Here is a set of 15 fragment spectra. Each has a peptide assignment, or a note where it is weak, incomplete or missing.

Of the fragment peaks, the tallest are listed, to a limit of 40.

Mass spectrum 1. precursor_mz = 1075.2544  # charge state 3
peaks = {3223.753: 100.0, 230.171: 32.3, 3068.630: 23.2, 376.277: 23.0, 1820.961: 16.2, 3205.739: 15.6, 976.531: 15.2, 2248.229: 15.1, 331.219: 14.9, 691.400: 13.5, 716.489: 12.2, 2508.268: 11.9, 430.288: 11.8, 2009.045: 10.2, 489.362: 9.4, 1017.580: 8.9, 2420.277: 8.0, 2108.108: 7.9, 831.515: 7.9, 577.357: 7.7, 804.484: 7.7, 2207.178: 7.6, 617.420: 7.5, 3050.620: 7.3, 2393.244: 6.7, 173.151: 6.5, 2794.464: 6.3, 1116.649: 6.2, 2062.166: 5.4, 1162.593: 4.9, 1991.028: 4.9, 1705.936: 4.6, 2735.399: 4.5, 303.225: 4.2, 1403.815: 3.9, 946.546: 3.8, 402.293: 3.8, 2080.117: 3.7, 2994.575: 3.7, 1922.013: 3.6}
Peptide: [TMT6plex]-TVFNIGDGEWK[TMT6plex]DTSVVADDVQIK[TMT6plex], 0.99
Bond coverage: 19 of 22
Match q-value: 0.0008
Protein match: Polyisoprenoid-binding protein (H16_A3122, Q0K724)
Species: Cupriavidus necator
Ion assignments: y(1)+ at 376.28, y(2)+ at 489.36, y(3)+ at 617.42, y(4)+ at 716.49, y(5)+ at 831.52, y(6)+ at 946.55, y(7)+ at 1017.58, y(8)+ at 1116.65, y(14)+ at 2062.17, y(16)+ at 2248.23, y(18)+ at 2420.28, y(21)+ at 2794.46, b(1)+ at 331.22, b(2)+ at 430.29, b(3)+ at 577.36, b(4)+ at 691.40, b(5)+ at 804.48, b(7)+ at 976.53, b(9)+ at 1162.59, b(11)+ at 1705.94, b(12)+ at 1820.96, b(13)+ at 1922.01, b(14)+ at 2009.05, b(15)+ at 2108.11, b(16)+ at 2207.18, b(18)+ at 2393.24, b(19)+ at 2508.27, b(21)+ at 2735.40, b(14)-H2O+ at 1991.03, a(1)+ at 303.23, a(2)+ at 402.29, a(15)+ at 2080.12, prec+ at 3223.75, intact tag at 230.17

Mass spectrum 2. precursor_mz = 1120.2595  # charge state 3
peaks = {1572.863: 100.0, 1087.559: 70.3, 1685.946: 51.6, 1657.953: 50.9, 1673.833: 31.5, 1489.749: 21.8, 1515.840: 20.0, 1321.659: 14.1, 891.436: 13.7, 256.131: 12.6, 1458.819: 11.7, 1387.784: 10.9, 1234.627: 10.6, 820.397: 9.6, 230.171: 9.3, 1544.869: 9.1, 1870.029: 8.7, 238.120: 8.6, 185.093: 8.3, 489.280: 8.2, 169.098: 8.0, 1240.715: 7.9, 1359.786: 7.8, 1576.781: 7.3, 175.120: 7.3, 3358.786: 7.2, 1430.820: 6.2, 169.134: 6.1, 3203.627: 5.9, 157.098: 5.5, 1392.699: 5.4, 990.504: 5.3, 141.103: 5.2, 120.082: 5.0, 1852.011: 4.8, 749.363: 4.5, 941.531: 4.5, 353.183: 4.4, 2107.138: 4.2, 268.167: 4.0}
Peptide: [TMT6plex]-VTERPEVISFAGGLPSPASFPVAAMEAATAR, 0.99
Bond coverage: 19 of 30
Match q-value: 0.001
Protein match: PLP-dependent aminotransferase family protein (H16_A2662, Q0K8C9)
Species: Cupriavidus necator
Ion assignments: y(1)+ at 175.12, y(5)+ at 489.28, y(7)+ at 749.36, y(8)+ at 820.40, y(9)+ at 891.44, y(10)+ at 990.50, y(11)+ at 1087.56, y(12)+ at 1234.63, y(13)+ at 1321.66, y(14)+ at 1392.70, y(15)+ at 1489.75, y(16)+ at 1576.78, y(17)+ at 1673.83, b(6)+ at 941.53, b(9)+ at 1240.72, b(10)+ at 1387.78, b(11)+ at 1458.82, b(12)+ at 1515.84, b(13)+ at 1572.86, b(14)+ at 1685.95, b(16)+ at 1870.03, b(16)-H2O+ at 1852.01, b(19)-H2O+ at 2107.14, a(10)+ at 1359.79, a(11)+ at 1430.82, a(13)+ at 1544.87, a(14)+ at 1657.95, prec+ at 3358.79, int PA-CO at 141.10, int PS-CO at 157.10, int PA at 169.10, int PS at 185.09, int SPA-H2O at 238.12, int SPA at 256.13, int GLP at 268.17, int PSPA at 353.18, Imm-F at 120.08, intact tag at 230.17

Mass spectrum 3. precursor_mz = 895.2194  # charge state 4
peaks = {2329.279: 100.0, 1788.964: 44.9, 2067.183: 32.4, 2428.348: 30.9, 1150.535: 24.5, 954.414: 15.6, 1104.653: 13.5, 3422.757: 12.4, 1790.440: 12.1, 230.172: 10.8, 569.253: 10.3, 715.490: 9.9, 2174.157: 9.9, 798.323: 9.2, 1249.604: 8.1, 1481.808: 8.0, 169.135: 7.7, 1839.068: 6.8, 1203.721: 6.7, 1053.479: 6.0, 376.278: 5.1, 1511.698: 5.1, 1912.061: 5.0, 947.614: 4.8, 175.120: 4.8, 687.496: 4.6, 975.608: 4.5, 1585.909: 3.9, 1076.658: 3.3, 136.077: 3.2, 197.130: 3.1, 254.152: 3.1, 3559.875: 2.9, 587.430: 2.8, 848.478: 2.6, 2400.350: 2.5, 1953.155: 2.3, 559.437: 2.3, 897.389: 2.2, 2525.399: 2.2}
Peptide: [TMT6plex]-K[TMT6plex]QPYEVYDK[TMT6plex]LDFDVPVGVGGDC[Carbamidomethyl]YAR, 0.99
Bond coverage: 16 of 24
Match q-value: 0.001
Protein match: NADH-quinone oxidoreductase subunit D (nuoD, Q0KCS7)
Species: Cupriavidus necator
Ion assignments: y(1)+ at 175.12, y(4)+ at 569.25, y(7)+ at 798.32, y(8)+ at 897.39, y(9)+ at 954.41, y(10)+ at 1053.48, y(11)+ at 1150.54, y(12)+ at 1249.60, y(14)+ at 1511.70, b(1)+ at 587.43, b(2)+ at 715.49, b(4)+ at 975.61, b(5)+ at 1104.65, b(6)+ at 1203.72, b(8)+ at 1481.81, b(9)+ at 1839.07, b(11)+ at 2067.18, b(13)+ at 2329.28, b(14)+ at 2428.35, b(15)+ at 2525.40, a(1)+ at 559.44, a(2)+ at 687.50, a(4)+ at 947.61, a(5)+ at 1076.66, a(14)+ at 2400.35, int VP-CO at 169.14, int VP at 197.13, int PVG at 254.15, Imm-Y at 136.08, intact tag at 230.17

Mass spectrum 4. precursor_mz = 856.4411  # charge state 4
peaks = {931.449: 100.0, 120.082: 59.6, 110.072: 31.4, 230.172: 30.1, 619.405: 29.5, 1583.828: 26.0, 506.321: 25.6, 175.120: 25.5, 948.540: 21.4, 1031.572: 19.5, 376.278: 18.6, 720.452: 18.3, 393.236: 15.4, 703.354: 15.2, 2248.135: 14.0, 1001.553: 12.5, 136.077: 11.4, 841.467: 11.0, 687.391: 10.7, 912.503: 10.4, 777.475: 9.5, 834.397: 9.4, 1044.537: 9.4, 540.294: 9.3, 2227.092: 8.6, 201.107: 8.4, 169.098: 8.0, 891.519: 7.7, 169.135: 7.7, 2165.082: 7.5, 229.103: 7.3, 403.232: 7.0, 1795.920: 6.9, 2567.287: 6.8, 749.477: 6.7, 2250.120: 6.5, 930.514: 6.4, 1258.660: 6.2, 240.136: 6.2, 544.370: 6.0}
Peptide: [TMT6plex]-YLLTGNGTFFSTGNHPVETLLPMYHLDR, 0.99
Bond coverage: 17 of 27
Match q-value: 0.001
Protein match: Protein deglycase HchA (hchA, Q0K1I7)
Species: Cupriavidus necator
Ion assignments: y(1)+ at 175.12, y(3)+ at 403.23, y(4)+ at 540.29, y(5)+ at 703.35, y(6)+ at 834.40, y(7)+ at 931.45, y(8)+ at 1044.54, y(10)+ at 1258.66, y(13)+ at 1583.83, y(19)+ at 2227.09, b(1)+ at 393.24, b(2)+ at 506.32, b(3)+ at 619.41, b(4)+ at 720.45, b(5)+ at 777.48, b(6)+ at 891.52, b(7)+ at 948.54, b(18)+ at 2165.08, b(8)-H2O+ at 1031.57, b(19)-H2O+ at 2248.14, a(5)+ at 749.48, int PM-CO at 201.11, int PM at 229.10, Imm-H at 110.07, Imm-F at 120.08, Imm-Y at 136.08, intact tag at 230.17

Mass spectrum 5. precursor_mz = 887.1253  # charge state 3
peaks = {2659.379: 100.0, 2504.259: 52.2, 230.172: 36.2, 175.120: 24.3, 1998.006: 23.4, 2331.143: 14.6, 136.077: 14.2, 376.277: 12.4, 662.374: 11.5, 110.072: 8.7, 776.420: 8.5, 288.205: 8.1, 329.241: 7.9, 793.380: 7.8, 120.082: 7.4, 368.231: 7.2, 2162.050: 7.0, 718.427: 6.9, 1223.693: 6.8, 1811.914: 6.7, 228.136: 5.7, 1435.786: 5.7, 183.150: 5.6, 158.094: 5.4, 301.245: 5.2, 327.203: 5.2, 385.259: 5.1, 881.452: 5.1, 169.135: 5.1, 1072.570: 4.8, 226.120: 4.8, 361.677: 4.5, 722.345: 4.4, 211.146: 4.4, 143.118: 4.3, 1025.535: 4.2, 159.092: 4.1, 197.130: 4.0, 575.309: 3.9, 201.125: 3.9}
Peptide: [TMT6plex]-DMVM[Oxidation]AISAC[Carbamidomethyl]PVTISEILAHAER, 0.80; or [TMT6plex]-DM[Oxidation]VMAISAC[Carbamidomethyl]PVTISEILAHAER, 0.05
Ion assignments (top candidate): y(1)+ at 175.12, y(9)+ at 1025.54, y(13)+ at 1435.79, b(3)+ at 575.31, b(4)+ at 722.35, b(5)+ at 793.38, y(1)-NH3+ at 158.09, prec-NH3+++ at 881.45, Imm-H at 110.07, intact tag at 230.17

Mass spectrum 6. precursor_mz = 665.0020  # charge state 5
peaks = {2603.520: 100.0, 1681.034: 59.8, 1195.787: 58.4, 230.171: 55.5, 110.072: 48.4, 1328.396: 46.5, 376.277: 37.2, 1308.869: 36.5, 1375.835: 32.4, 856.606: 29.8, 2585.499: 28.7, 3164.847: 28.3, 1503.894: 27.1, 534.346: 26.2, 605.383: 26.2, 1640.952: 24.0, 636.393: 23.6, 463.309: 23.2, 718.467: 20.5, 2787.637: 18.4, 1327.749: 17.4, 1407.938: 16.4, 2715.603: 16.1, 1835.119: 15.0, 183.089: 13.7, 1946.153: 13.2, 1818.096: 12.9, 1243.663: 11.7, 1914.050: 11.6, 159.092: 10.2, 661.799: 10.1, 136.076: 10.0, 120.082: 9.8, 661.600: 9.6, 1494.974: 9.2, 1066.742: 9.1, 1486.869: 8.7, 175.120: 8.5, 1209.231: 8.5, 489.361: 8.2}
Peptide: [TMT6plex]-VLGK[TMT6plex]PIEIVSADHQNK[TMT6plex]ADIAASK[TMT6plex], 0.99
Bond coverage: 15 of 22
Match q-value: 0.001
Protein match: ABC transporter substrate-binding protein (H16_A3660, Q0K5K4)
Species: Cupriavidus necator
Ion assignments: y(1)+ at 376.28, y(2)+ at 463.31, y(3)+ at 534.35, y(4)+ at 605.38, y(5)+ at 718.47, y(9)+ at 1375.84, y(10)+ at 1503.89, y(11)+ at 1640.95, y(14)+ at 1914.05, b(4)+ at 856.61, b(6)+ at 1066.74, b(7)+ at 1195.79, b(8)+ at 1308.87, b(9)+ at 1407.94, b(10)+ at 1494.97, b(12)+ at 1681.03, b(13)+ at 1818.10, b(14)+ at 1946.15, b(16)++ at 1209.23, b(18)+ at 2603.52, b(20)+ at 2787.64, y(10)-NH3+ at 1486.87, b(18)-H2O+ at 2585.50, prec-NH3^5 at 661.60, Imm-H at 110.07, intact tag at 230.17, prec-NH3^5 isotope at 661.80

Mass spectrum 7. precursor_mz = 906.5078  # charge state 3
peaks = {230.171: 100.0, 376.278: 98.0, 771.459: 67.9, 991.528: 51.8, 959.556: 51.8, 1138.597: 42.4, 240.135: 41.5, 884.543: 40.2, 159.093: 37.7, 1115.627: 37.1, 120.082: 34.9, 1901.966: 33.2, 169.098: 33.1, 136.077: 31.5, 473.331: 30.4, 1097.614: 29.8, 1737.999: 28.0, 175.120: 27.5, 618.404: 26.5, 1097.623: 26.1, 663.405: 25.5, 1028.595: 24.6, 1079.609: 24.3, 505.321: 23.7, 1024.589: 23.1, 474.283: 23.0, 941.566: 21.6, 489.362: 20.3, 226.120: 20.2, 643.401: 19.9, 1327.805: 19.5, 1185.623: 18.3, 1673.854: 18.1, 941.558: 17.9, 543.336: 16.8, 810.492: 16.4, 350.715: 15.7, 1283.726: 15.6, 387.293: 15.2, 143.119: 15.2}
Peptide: [TMT6plex]-LAEPLGVDVQALDAGATSYQIK[TMT6plex], 0.60
Ion assignments: y(1)+ at 376.28, y(2)+ at 489.36, b(3)+ at 543.34, b(6)+ at 810.49, b(8)+ at 1024.59, y(8)-NH3+ at 1079.61, Imm-Y at 136.08, intact tag at 230.17

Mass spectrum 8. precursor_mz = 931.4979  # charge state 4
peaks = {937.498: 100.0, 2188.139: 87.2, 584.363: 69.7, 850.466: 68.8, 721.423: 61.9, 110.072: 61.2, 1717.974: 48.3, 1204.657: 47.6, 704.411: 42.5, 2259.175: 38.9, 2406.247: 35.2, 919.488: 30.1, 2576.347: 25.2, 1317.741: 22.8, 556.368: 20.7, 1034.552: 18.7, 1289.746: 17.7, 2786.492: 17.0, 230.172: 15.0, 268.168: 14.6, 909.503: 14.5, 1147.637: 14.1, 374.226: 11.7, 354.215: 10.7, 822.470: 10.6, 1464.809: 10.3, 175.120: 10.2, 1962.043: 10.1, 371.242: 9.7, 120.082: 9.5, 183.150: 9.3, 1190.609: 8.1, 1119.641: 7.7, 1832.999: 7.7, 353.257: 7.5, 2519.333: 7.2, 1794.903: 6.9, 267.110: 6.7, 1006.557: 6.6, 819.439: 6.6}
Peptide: [TMT6plex]-GSPIHESPLGLFAPEEDGK[TMT6plex]ILEEDYGIPVR, 0.99
Bond coverage: 19 of 29
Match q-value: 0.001
Protein match: Serine protein kinase (prkA, Q0K3C7)
Species: Cupriavidus necator
Ion assignments: y(1)+ at 175.12, y(3)+ at 371.24, y(6)+ at 704.41, y(7)+ at 819.44, y(10)+ at 1190.61, y(13)+ at 1717.97, y(14)+ at 1833.00, y(15)+ at 1962.04, y(17)+ at 2188.14, y(18)+ at 2259.18, y(19)+ at 2406.25, y(20)+ at 2519.33, y(21)+ at 2576.35, y(23)+ at 2786.49, b(2)+ at 374.23, b(4)+ at 584.36, b(5)+ at 721.42, b(6)+ at 850.47, b(7)+ at 937.50, b(8)+ at 1034.55, b(9)+ at 1147.64, b(10)+ at 1204.66, b(11)+ at 1317.74, b(12)+ at 1464.81, y(3)-NH3+ at 354.22, y(12)-NH3++ at 822.47, b(7)-H2O+ at 919.49, a(4)+ at 556.37, a(7)+ at 909.50, a(8)+ at 1006.56, a(9)+ at 1119.64, a(11)+ at 1289.75, int HE at 267.11, int PLG at 268.17, Imm-H at 110.07, Imm-F at 120.08, intact tag at 230.17

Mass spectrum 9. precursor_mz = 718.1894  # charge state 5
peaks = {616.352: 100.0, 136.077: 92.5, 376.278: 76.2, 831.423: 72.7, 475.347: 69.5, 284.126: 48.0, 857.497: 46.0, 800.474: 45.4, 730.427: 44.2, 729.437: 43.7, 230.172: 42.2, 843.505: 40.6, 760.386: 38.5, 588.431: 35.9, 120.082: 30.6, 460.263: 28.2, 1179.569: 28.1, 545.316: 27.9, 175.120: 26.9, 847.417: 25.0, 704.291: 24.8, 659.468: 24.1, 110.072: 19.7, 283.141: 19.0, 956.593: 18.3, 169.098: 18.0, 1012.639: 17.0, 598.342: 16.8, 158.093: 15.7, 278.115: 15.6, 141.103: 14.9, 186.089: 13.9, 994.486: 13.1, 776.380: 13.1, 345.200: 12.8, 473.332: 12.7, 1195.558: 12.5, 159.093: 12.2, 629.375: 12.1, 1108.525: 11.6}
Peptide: [TMT6plex]-DVTAIAGPSSEGMLVTLPADFSADPANAALVK[TMT6plex], 0.90
Bond coverage: 11 of 31
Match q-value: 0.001
Protein match: ABC-type transporter, periplasmic component: HAAT family (livK1, Q0K8G3)
Species: Cupriavidus necator
Ion assignments: y(1)+ at 376.28, y(2)+ at 475.35, y(3)+ at 588.43, y(4)+ at 659.47, y(8)+ at 1012.64, b(1)+ at 345.20, b(3)+ at 545.32, b(4)+ at 616.35, b(5)+ at 729.44, b(6)+ at 800.47, b(7)+ at 857.50, b(4)-H2O+ at 598.34, int PA-CO at 141.10, int AN-CO at 158.09, int PA at 169.10, int AN at 186.09, int PAN at 283.14, int PAD at 284.13, Imm-F at 120.08, intact tag at 230.17

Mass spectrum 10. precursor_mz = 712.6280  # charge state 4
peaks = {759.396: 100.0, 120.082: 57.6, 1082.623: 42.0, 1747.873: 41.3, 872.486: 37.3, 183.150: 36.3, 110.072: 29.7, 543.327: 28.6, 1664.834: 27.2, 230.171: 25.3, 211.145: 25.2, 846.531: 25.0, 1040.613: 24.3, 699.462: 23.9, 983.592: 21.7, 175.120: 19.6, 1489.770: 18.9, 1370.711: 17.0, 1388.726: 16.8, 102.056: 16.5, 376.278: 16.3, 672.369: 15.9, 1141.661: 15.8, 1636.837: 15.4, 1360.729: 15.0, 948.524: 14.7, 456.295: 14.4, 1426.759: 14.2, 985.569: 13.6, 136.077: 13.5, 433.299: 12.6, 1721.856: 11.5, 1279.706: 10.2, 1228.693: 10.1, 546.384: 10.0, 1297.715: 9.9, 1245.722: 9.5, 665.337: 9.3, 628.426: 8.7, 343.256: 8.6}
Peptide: [TMT6plex]-LLTAAFHGTSC[Carbamidomethyl]EFTPLLSESPLAR, 0.99
Bond coverage: 18 of 23
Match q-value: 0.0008
Protein match: NAD-glutamate dehydrogenase (gudB, Q0KBX7)
Species: Cupriavidus necator
Ion assignments: y(1)+ at 175.12, y(4)+ at 456.30, y(5)+ at 543.33, y(6)+ at 672.37, y(7)+ at 759.40, y(8)+ at 872.49, y(9)+ at 985.57, y(10)+ at 1082.62, b(1)+ at 343.26, b(4)+ at 628.43, b(5)+ at 699.46, b(6)+ at 846.53, b(7)+ at 983.59, b(8)+ at 1040.61, b(9)+ at 1141.66, b(10)+ at 1228.69, b(11)+ at 1388.73, b(13)+ at 1664.83, b(11)-H2O+ at 1370.71, b(14)-H2O+ at 1747.87, a(11)+ at 1360.73, a(13)+ at 1636.84, int PL-CO at 183.15, int PL at 211.15, Imm-E at 102.06, Imm-H at 110.07, Imm-F at 120.08, intact tag at 230.17

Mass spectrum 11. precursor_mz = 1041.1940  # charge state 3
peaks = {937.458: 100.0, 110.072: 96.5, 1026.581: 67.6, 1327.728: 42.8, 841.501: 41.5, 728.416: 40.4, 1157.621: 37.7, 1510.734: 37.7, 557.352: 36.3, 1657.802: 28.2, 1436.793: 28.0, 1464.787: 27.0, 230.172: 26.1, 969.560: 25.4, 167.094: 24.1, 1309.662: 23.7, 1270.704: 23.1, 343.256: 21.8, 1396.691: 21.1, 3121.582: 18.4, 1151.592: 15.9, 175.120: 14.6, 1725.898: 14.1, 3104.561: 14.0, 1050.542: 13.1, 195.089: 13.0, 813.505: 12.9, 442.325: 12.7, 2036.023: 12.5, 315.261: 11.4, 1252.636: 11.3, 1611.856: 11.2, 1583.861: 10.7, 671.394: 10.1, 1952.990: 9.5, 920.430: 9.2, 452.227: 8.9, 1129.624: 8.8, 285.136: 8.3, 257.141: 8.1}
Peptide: [TMT6plex]-LVDNGIQGMLGHFNSGTTIPASMVYNR, 0.99
Bond coverage: 21 of 26
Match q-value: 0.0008
Protein match: ABC-type transporter, periplasmic component: HAAT family (H16_A3630, Q0K5N4)
Species: Cupriavidus necator
Ion assignments: y(1)+ at 175.12, y(3)+ at 452.23, y(8)+ at 937.46, y(9)+ at 1050.54, y(10)+ at 1151.59, y(11)+ at 1252.64, y(12)+ at 1309.66, y(13)+ at 1396.69, y(14)+ at 1510.73, y(15)+ at 1657.80, b(1)+ at 343.26, b(2)+ at 442.33, b(3)+ at 557.35, b(4)+ at 671.39, b(5)+ at 728.42, b(6)+ at 841.50, b(7)+ at 969.56, b(8)+ at 1026.58, b(9)+ at 1157.62, b(10)+ at 1270.70, b(11)+ at 1327.73, b(12)+ at 1464.79, b(13)+ at 1611.86, b(14)+ at 1725.90, y(8)-NH3+ at 920.43, b(17)-H2O+ at 1952.99, a(1)+ at 315.26, a(6)+ at 813.51, a(9)+ at 1129.62, a(12)+ at 1436.79, a(13)+ at 1583.86, prec+ at 3121.58, int GH-CO at 167.09, int GH at 195.09, int HF-CO at 257.14, int HF at 285.14, Imm-H at 110.07, intact tag at 230.17

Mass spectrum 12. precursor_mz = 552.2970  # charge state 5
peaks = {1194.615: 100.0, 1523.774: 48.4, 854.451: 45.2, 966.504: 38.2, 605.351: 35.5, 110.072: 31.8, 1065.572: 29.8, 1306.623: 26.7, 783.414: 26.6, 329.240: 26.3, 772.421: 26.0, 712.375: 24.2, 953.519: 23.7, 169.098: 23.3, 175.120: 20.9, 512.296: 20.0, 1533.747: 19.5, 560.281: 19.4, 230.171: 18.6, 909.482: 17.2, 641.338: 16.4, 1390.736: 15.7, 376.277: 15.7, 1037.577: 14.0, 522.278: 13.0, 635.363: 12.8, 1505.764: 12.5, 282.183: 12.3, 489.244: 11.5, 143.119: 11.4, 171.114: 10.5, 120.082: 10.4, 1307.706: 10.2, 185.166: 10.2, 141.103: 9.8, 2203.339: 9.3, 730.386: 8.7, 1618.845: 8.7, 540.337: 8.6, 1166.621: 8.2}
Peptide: [TMT6plex]-YELHHGVEITDPAIVAAAELSHR, 0.99
Bond coverage: 16 of 22
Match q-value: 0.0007
Protein match: Chaperone protein ClpB (clpB1, Q0K9H5)
Species: Cupriavidus necator
Ion assignments: y(1)+ at 175.12, y(4)+ at 512.30, y(5)+ at 641.34, y(6)+ at 712.38, y(7)+ at 783.41, y(8)+ at 854.45, y(9)+ at 953.52, b(2)+ at 522.28, b(3)+ at 635.36, b(4)+ at 772.42, b(5)+ at 909.48, b(6)+ at 966.50, b(7)+ at 1065.57, b(8)+ at 1194.62, b(9)+ at 1307.71, b(11)+ at 1523.77, b(10)-H2O+ at 1390.74, b(11)-H2O+ at 1505.76, a(7)+ at 1037.58, a(8)+ at 1166.62, int PA-CO at 141.10, int VA-CO at 143.12, int PA at 169.10, int VA at 171.11, int PAI at 282.18, Imm-H at 110.07, intact tag at 230.17

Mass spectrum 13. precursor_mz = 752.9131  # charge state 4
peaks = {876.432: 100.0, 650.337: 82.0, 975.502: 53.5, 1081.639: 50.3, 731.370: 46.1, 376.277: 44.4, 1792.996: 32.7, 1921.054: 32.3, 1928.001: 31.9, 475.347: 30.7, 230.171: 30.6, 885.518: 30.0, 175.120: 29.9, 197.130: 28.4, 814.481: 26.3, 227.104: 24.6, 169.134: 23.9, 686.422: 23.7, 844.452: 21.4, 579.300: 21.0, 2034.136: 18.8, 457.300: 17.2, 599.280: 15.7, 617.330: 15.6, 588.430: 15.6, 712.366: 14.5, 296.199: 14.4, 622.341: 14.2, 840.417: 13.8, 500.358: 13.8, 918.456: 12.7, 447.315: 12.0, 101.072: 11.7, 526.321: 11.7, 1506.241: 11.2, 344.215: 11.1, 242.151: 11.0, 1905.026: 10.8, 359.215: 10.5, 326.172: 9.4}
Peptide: [TMT6plex]-EYGAPEVLQLTERPDPVAGAGEVLIR, 0.99
Bond coverage: 13 of 25
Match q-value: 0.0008
Protein match: NAD(P)H-quinone oxidoreductase (H16_A1046, Q0KCT3)
Species: Cupriavidus necator
Ion assignments: y(1)+ at 175.12, y(4)+ at 500.36, y(6)+ at 686.42, y(8)+ at 814.48, y(9)+ at 885.52, y(11)+ at 1081.64, y(17)+ at 1793.00, y(18)+ at 1921.05, y(19)+ at 2034.14, b(1)+ at 359.22, b(3)+ at 579.30, b(4)+ at 650.34, b(6)+ at 876.43, b(7)+ at 975.50, b(15)+ at 1928.00, a(4)+ at 622.34, int PV-CO at 169.13, int PV at 197.13, int PE at 227.10, int LQ at 242.15, int PEV at 326.17, Imm-Q at 101.07, intact tag at 230.17

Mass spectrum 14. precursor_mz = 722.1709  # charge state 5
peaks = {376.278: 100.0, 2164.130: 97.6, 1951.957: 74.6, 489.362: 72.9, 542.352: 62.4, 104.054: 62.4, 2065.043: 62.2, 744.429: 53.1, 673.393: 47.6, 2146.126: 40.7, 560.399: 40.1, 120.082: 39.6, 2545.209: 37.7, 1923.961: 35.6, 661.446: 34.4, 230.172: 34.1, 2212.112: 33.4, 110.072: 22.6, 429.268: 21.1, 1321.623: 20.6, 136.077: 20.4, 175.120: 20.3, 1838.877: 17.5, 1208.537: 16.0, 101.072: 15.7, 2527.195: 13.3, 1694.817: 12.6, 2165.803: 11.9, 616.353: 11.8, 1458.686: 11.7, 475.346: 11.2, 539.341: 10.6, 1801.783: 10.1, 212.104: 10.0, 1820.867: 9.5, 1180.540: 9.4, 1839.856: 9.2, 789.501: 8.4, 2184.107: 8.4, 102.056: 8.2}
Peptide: [TMT6plex]-GAALMAPYSDDHVHSGLLFMSDAAMQTAIK[TMT6plex], 0.99
Bond coverage: 17 of 29
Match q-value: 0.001
Ion assignments: y(1)+ at 376.28, y(2)+ at 489.36, y(3)+ at 560.40, y(4)+ at 661.45, y(5)+ at 789.50, b(3)+ at 429.27, b(4)+ at 542.35, b(5)+ at 673.39, b(6)+ at 744.43, b(11)+ at 1321.62, b(12)+ at 1458.69, b(14)+ at 1694.82, b(16)+ at 1838.88, b(17)+ at 1951.96, b(18)+ at 2065.04, b(19)+ at 2212.11, b(22)+ at 2545.21, b(16)-H2O+ at 1820.87, b(22)-H2O+ at 2527.20, a(17)+ at 1923.96, a(19)+ at 2184.11, Imm-Q at 101.07, Imm-M at 104.05, Imm-H at 110.07, Imm-F at 120.08, Imm-Y at 136.08, intact tag at 230.17

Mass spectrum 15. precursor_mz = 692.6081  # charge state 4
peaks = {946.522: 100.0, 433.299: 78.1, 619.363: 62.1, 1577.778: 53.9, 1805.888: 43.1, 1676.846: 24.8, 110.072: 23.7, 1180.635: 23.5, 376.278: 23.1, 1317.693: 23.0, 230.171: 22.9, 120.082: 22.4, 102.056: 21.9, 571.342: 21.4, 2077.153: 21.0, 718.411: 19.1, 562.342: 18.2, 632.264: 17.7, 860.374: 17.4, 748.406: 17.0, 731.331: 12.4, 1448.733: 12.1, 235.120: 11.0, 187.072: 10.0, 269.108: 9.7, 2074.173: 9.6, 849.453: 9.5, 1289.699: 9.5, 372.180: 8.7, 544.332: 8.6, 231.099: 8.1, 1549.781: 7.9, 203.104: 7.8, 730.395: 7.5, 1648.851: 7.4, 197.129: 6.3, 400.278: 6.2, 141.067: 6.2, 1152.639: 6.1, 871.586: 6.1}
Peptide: [TMT6plex]-GIGNFLDPHHMEVELTEGEGK[TMT6plex], 0.99
Bond coverage: 16 of 20
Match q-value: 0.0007
Protein match: Dihydrolipoyl dehydrogenase (pdhL, Q0KBV8)
Species: Cupriavidus necator
Ion assignments: y(1)+ at 376.28, y(2)+ at 433.30, y(3)+ at 562.34, y(4)+ at 619.36, y(5)+ at 748.41, y(6)+ at 849.45, b(2)+ at 400.28, b(4)+ at 571.34, b(5)+ at 718.41, b(7)+ at 946.52, b(9)+ at 1180.64, b(10)+ at 1317.69, b(11)+ at 1448.73, b(12)+ at 1577.78, b(13)+ at 1676.85, b(14)+ at 1805.89, y(3)-H2O+ at 544.33, y(5)-H2O+ at 730.40, a(9)+ at 1152.64, a(10)+ at 1289.70, a(12)+ at 1549.78, a(13)+ at 1648.85, int EG at 187.07, int TE-CO at 203.10, int TE at 231.10, int PH at 235.12, int HM at 269.11, int PHH at 372.18, int PHHME at 632.26, int PHHMEV at 731.33, Imm-E at 102.06, Imm-H at 110.07, Imm-F at 120.08, intact tag at 230.17

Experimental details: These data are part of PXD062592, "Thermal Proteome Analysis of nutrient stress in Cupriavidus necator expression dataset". Species of origin: Cupriavidus necator H16. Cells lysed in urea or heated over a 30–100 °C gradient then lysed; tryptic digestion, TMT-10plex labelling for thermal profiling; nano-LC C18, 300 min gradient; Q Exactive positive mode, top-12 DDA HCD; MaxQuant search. Enzyme: trypsin. Which instrument? Q Exactive. The peak lists were processed by MaxQuant, which moves fragments of known charge to their 1+ m/z.